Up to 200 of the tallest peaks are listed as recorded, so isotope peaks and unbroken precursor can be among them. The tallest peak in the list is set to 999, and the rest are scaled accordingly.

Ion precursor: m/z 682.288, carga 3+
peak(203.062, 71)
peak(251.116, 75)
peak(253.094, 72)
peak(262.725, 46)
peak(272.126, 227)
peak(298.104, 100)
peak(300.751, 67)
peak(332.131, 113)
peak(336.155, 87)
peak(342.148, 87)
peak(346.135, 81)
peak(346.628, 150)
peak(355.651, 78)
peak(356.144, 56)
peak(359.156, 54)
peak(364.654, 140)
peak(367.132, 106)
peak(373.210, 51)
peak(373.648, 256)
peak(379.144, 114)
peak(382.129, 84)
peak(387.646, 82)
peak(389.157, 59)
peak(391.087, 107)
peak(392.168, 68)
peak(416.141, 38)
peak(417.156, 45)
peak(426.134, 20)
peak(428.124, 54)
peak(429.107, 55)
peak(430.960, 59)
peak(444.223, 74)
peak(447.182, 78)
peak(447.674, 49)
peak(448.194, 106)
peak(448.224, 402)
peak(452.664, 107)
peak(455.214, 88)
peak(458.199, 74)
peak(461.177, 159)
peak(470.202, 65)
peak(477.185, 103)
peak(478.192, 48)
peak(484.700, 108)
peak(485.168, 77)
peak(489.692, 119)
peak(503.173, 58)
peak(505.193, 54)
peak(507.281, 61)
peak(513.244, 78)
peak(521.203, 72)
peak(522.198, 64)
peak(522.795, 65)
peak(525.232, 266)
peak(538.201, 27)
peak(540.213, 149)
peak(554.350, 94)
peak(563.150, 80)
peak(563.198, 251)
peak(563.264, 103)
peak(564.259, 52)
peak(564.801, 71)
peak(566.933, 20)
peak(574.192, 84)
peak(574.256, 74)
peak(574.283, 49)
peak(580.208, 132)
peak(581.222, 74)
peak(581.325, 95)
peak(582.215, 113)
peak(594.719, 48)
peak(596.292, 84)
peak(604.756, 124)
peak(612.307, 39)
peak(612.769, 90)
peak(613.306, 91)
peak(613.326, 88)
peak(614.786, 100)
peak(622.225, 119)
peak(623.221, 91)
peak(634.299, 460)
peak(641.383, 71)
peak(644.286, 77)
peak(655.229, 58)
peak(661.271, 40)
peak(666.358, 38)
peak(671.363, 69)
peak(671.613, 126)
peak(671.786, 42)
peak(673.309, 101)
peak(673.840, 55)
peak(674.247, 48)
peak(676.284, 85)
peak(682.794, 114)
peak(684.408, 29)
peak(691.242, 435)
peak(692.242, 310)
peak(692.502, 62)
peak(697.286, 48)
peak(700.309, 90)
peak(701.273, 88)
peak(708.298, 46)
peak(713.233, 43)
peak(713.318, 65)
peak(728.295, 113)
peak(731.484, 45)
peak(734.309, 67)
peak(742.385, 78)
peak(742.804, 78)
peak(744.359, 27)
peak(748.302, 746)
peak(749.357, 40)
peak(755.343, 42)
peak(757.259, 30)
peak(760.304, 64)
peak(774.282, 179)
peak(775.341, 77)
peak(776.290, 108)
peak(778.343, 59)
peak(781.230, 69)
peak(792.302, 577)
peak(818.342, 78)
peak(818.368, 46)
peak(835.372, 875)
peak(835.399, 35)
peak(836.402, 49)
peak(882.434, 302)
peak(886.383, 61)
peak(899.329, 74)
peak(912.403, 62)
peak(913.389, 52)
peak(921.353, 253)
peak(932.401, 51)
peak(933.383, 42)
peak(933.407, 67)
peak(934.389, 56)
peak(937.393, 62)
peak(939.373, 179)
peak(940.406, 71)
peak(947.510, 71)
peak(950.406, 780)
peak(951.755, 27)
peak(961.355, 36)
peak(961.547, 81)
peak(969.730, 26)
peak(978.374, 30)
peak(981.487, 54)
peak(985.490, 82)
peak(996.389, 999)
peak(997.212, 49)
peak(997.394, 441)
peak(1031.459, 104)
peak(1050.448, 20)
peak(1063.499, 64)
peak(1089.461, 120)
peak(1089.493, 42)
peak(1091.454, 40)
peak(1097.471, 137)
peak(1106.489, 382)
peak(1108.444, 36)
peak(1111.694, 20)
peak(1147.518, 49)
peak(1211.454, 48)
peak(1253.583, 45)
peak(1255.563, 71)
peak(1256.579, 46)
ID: HDYM(+15.99)QTFGVDSNADIC(+57.02)R, 0.99
Mods: oxidation on M4 and carbamidomethylation on C16
Chemical formula: C84H125N25O31S2
Explained intensity: 43%
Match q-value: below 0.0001
Taxon: Caulobacter vibrioides
Measured neutral mass: 2043.842 Da
Residues whose order the peaks leave open: H1-D2, Y3-M4, S11-N12, D14-R17
Labelled peaks: 996.389 [b8+], 835.372 [y7+], 950.406 [y8+], 792.302 [b6+], 634.299 [y5+], 997.394 [b8+ isotope], 691.242 [b5+], 1106.489 [y10+], 692.242 [b5+ isotope], 525.232 [y9++], 921.353 [b7-H2O+], 563.198 [b4+], 272.126 [int(GVD)], 774.282 [b6-H2O+], 939.373 [b7+], 461.177 [b7-H2O++], 540.213 [int(YM(+15.99)QT)], 1089.461 [y10-NH3+], 489.692 [b8-H2O++], 1031.459 [y9-H2O+], 563.264 [y4+], 676.284 [prec-H2O+++], 387.646 [b6-H2O++], 346.135 [b5++], 818.342 [y7-NH3+], 253.094 [b2+], 359.156 [int(GVDS)], 932.401 [y8-H2O+], 697.286 [b12-H2O++], 1253.583 [y11+], 933.383 [y8-NH3+], 978.374 [b8-H2O+], 426.134 [int(DYM(+15.99))]

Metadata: This sample is of Caulobacter vibrioides NA1000 origin. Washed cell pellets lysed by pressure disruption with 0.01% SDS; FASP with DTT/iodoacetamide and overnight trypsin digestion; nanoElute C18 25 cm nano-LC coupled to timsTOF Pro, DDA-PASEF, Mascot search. Recorded for this sample: strain: NA1000; material: whole cells. The digest was prepared with trypsin. Spectra were acquired on timsTOF Pro.